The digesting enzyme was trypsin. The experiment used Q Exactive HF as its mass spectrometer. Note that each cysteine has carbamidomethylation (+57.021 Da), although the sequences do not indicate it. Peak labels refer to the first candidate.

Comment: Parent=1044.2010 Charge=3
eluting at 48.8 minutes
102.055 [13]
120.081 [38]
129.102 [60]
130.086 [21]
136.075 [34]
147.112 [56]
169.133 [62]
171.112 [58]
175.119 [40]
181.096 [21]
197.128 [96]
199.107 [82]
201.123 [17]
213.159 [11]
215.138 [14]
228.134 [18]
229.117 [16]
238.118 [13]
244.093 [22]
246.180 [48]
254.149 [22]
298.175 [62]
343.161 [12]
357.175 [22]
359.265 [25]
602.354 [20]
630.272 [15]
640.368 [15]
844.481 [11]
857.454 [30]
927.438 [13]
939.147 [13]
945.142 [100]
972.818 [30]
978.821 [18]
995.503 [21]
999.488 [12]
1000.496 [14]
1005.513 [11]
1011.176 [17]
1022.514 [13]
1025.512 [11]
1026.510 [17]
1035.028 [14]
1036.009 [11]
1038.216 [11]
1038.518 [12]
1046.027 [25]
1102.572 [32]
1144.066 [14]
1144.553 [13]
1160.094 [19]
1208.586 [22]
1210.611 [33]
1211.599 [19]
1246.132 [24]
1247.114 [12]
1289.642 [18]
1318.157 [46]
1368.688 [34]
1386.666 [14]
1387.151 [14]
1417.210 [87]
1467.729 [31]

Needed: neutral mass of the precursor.
Mass (neutral) 3129.581 Da, computed as (m/z − 1.00728) × 3.

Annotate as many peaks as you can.
imm. E at 102.055 | imm. F at 120.081 | y1-H2O+ at 129.102 | y1-NH3+ at 130.086 | y1+ at 147.112 | a2+ at 169.133 | int(PT-CO) at 171.112 | int(PT-H2O) at 181.096 | b2+ at 197.128 | int(PT) at 199.107 | int(DL-CO) at 201.123 | int(IV) at 213.159 | int(LT) at 215.138 | int(IN) at 228.134 | int(DL) at 229.117 | int(NE) at 244.093 | y2+ at 246.180 | b3+ at 298.175 | int(PTGS) at 343.161 | int(EIN) at 357.175 | y3+ at 359.265 | y5+ at 602.354 | y7+ at 844.481 | y15++ at 857.454 | b10+ at 927.438 | y26+++ at 945.142 | y27+++ at 978.821 | y17++ at 995.503 | y28+++ at 1011.176 | b11-H2O+ at 1022.514 | precursor-NH3+++ at 1038.518 | y18++ at 1046.027 | y19++ at 1102.572 | b22++ at 1144.066 | y20++ at 1160.094 | b23++ at 1208.586 | y21++ at 1210.611 | y22++ at 1246.132 | y23++ at 1289.642 | y24++ at 1318.157 | y25++ at 1368.688 | b26++ at 1386.666 | y26++ at 1417.210 | y27++ at 1467.729

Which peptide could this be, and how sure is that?
#1 VPTPTGSATDLTFEAPRETSVEEINEIVK - 0.99